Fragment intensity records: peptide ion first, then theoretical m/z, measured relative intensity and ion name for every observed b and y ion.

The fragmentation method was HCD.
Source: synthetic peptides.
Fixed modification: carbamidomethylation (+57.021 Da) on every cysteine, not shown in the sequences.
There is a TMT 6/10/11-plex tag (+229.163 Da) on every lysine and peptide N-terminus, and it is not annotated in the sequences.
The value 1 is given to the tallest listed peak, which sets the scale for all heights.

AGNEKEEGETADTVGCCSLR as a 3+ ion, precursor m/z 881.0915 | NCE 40
m=175.12 i=0.680 y1
m=288.20 i=0.080 y2
m=301.21 i=0.340 b1
m=358.23 i=0.090 b2
m=375.24 i=0.110 y3
m=472.27 i=0.180 b3
m=479.79 i=0.100 b5(2+)
m=535.27 i=0.110 y4
m=544.31 i=0.190 b6(2+)
m=601.31 i=0.200 b4
m=608.83 i=0.210 b7(2+)
m=637.34 i=0.090 b8(2+)
m=695.30 i=0.060 y5
m=701.86 i=0.410 b9(2+)
m=752.32 i=0.300 y6
m=787.91 i=0.060 b11(2+)
m=845.42 i=0.670 b12(2+)
m=851.39 i=0.180 y7
m=895.94 i=0.180 b13(2+)
m=952.43 i=1.000 y8
m=973.99 i=0.080 b15(2+)
m=1067.46 i=0.180 y9
m=1138.50 i=0.180 y10
m=1142.52 i=0.040 y18(2+)
m=1171.03 i=0.060 y19(2+)
m=1239.55 i=0.220 y11
m=1368.59 i=0.080 y12
m=1425.61 i=0.280 y13
m=1554.65 i=0.120 y14
m=1683.69 i=0.070 y15

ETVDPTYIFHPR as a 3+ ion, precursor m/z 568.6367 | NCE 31
m=175.12 i=0.030 y1
m=205.12 i=0.020 y3(2+)
m=272.17 i=0.150 y2
m=278.65 i=0.030 y4(2+)
m=335.20 i=0.030 y5(2+)
m=359.21 i=0.030 b1
m=409.23 i=0.150 y3
m=416.73 i=0.040 y6(2+)
m=460.26 i=0.110 b2
m=467.25 i=0.010 y7(2+)
m=515.78 i=0.070 y8(2+)
m=556.30 i=0.540 y4
m=559.33 i=0.170 b3
m=669.38 i=0.410 y5
m=673.35 i=0.040 y11(2+)
m=674.36 i=1.000 b4
m=771.41 i=0.030 b5
m=832.45 i=0.380 y6
m=872.46 i=0.210 b6
m=933.49 i=0.120 y7
m=1030.55 i=0.050 y8
m=1035.52 i=0.100 b7
m=1148.60 i=0.020 b8
m=1295.67 i=0.010 b9

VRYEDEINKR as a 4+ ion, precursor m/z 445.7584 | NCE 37
m=175.12 i=0.370 y1
m=243.17 i=0.200 b2(2+)
m=266.69 i=0.090 y2(2+)
m=323.71 i=0.090 y3(2+)
m=324.71 i=0.020 b3(2+)
m=329.24 i=0.140 b1
m=380.26 i=0.390 y4(2+)
m=389.23 i=0.150 b4(2+)
m=444.78 i=0.560 y5(2+)
m=446.74 i=1.000 b5(2+)
m=484.60 i=0.040 y9(3+)
m=502.29 i=0.430 y6(2+)
m=511.26 i=0.670 b6(2+)
m=535.97 i=0.310 b9(3+)
m=566.81 i=0.220 y7(2+)
m=567.80 i=0.120 b7(2+)
m=624.82 i=0.110 b8(2+)
m=648.34 i=0.140 y8(2+)
m=726.39 i=0.040 y9(2+)
m=892.47 i=0.020 b5
m=1021.52 i=0.030 b6
m=1248.64 i=0.010 b8

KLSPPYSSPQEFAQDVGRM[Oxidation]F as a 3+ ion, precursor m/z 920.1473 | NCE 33
m=166.09 i=0.030 y1
m=294.22 i=0.100 b1(2+)
m=313.12 i=0.030 y2
m=313.16 i=0.020 y5(2+)
m=350.76 i=0.200 b2(2+)
m=394.28 i=1.000 b3(2+)
m=442.80 i=0.150 b4(2+)
m=469.22 i=0.020 y3
m=491.33 i=0.060 b5(2+)
m=526.24 i=0.170 y4
m=572.86 i=0.660 b6(2+)
m=587.43 i=0.310 b1
m=616.38 i=0.760 b7(2+)
m=625.31 i=0.350 y5
m=659.89 i=0.930 b8(2+)
m=700.51 i=0.290 b2
m=708.42 i=0.030 b9(2+)
m=720.83 i=0.210 y12(2+)
m=740.34 i=0.160 y6
m=764.35 i=0.020 y13(2+)
m=772.45 i=0.310 b10(2+)
m=787.54 i=0.830 b3
m=836.97 i=0.510 b11(2+)
m=868.40 i=0.140 y7
m=910.50 i=0.140 b12(2+)
m=939.44 i=0.200 y8
m=946.02 i=0.080 b13(2+)
m=986.45 i=0.100 y17(2+)
m=1010.05 i=0.040 b14(2+)
m=1067.56 i=0.110 b15(2+)
m=1086.50 i=0.150 y9
m=1117.10 i=0.020 b16(2+)
m=1144.71 i=0.130 b6
m=1215.55 i=0.100 y10
m=1231.75 i=0.160 b7
m=1318.78 i=0.240 b8
m=1343.60 i=0.030 y11
m=1440.66 i=0.120 y12
m=1614.72 i=0.020 y14

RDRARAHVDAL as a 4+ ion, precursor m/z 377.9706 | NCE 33
m=132.10 i=0.140 y1
m=203.14 i=0.020 y2
m=251.15 i=0.040 b2(2+)
m=364.88 i=0.140 b7(3+)
m=397.91 i=0.090 b8(3+)
m=436.25 i=1.000 b9(3+)
m=442.77 i=0.010 b5(2+)
m=459.93 i=0.090 b10(3+)
m=478.29 i=0.030 b6(2+)
m=501.30 i=0.040 b2
m=546.82 i=0.040 b7(2+)
m=653.87 i=0.020 b9(2+)

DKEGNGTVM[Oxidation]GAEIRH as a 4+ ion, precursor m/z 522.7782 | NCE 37
m=156.08 i=0.130 y1
m=213.13 i=0.010 y3(2+)
m=312.18 i=0.050 y2
m=313.17 i=0.040 y5(2+)
m=341.69 i=0.040 y6(2+)
m=345.20 i=0.030 b1
m=351.73 i=0.050 b2(2+)
m=415.20 i=0.090 y7(2+)
m=416.25 i=0.110 b3(2+)
m=425.26 i=0.190 y3
m=444.76 i=0.100 b4(2+)
m=464.74 i=0.020 y8(2+)
m=501.78 i=0.170 b5(2+)
m=530.30 i=0.450 b6(2+)
m=554.30 i=0.220 y4
m=580.82 i=1.000 b7(2+)
m=625.34 i=0.100 y5
m=630.35 i=0.410 b8(2+)
m=645.01 i=0.010 b14(3+)
m=682.36 i=0.470 y6
m=703.87 i=0.030 b9(2+)
m=732.38 i=0.040 b10(2+)
m=829.40 i=0.140 y7
m=928.47 i=0.010 y8

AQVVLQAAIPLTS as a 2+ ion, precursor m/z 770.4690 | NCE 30
m=207.10 i=0.170 y2
m=320.18 i=0.040 y3
m=417.23 i=1.000 y4
m=429.27 i=0.030 b2
m=528.33 i=0.120 b3
m=530.32 i=0.040 y5
m=627.40 i=0.350 b4
m=740.49 i=0.240 b5
m=868.55 i=0.180 b6
m=939.58 i=0.230 b7
m=1010.62 i=0.780 b8
m=1123.70 i=0.540 b9

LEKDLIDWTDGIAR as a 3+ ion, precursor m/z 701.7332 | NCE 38
m=175.12 i=0.300 y1
m=246.16 i=0.030 y2
m=343.25 i=0.090 b1
m=359.24 i=0.010 y3
m=415.28 i=0.040 b3(2+)
m=416.26 i=0.890 y4
m=472.30 i=0.160 b2
m=472.79 i=1.000 b4(2+)
m=529.34 i=0.270 b5(2+)
m=531.29 i=0.040 y5
m=585.88 i=0.190 b6(2+)
m=632.34 i=0.050 y6
m=643.39 i=0.860 b7(2+)
m=736.43 i=0.060 b8(2+)
m=786.96 i=0.030 b9(2+)
m=816.45 i=0.050 y12(2+)
m=818.42 i=0.300 y7
m=844.47 i=0.230 b10(2+)
m=872.98 i=0.150 b11(2+)
m=880.97 i=0.050 y13(2+)
m=929.52 i=0.030 b12(2+)
m=933.44 i=0.090 y8
m=944.58 i=0.020 b4
m=965.04 i=0.060 b13(2+)
m=1046.53 i=0.040 y9
m=1057.67 i=0.010 b5
m=1159.61 i=0.080 y10
m=1274.64 i=0.010 y11

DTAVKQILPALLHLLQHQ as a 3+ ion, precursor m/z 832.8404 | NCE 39
m=147.08 i=0.070 y1
m=284.14 i=0.350 y2
m=345.20 i=0.100 b1
m=412.19 i=0.030 y3
m=446.24 i=0.030 b2
m=487.31 i=0.160 b5(2+)
m=517.28 i=0.100 b3
m=525.28 i=0.040 y4
m=551.34 i=0.540 b6(2+)
m=607.88 i=0.560 b7(2+)
m=616.35 i=0.090 b4
m=638.36 i=0.030 y5
m=664.42 i=1.000 b8(2+)
m=712.95 i=0.070 b9(2+)
m=748.47 i=0.650 b10(2+)
m=775.42 i=0.030 y6
m=805.01 i=0.560 b11(2+)
m=861.55 i=0.380 b12(2+)
m=888.51 i=0.020 y7
m=930.08 i=0.040 b13(2+)
m=973.61 i=0.040 b5
m=986.62 i=0.010 b14(2+)
m=1101.67 i=0.050 b6
m=1169.68 i=0.040 y10
m=1214.75 i=0.050 b7
m=1327.83 i=0.080 b8
m=1609.01 i=0.010 b11
m=1722.09 i=0.010 b12

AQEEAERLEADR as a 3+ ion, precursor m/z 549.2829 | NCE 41
m=175.12 i=1.000 y1
m=290.15 i=0.040 y2
m=301.21 i=0.210 b1
m=361.18 i=0.250 y3
m=380.21 i=0.180 y6(2+)
m=429.27 i=0.340 b2
m=444.73 i=0.010 y7(2+)
m=480.25 i=0.240 y8(2+)
m=490.23 i=0.240 y4
m=522.27 i=0.170 b7(2+)
m=544.77 i=0.160 y9(2+)
m=558.31 i=0.470 b3
m=578.81 i=0.030 b8(2+)
m=603.31 i=0.350 y5
m=609.29 i=0.050 y10(2+)
m=643.33 i=0.260 b9(2+)
m=673.32 i=0.090 y11(2+)
m=678.85 i=0.080 b10(2+)
m=687.35 i=0.430 b4
m=736.36 i=0.430 b11(2+)
m=758.39 i=0.190 b5
m=887.43 i=0.110 b6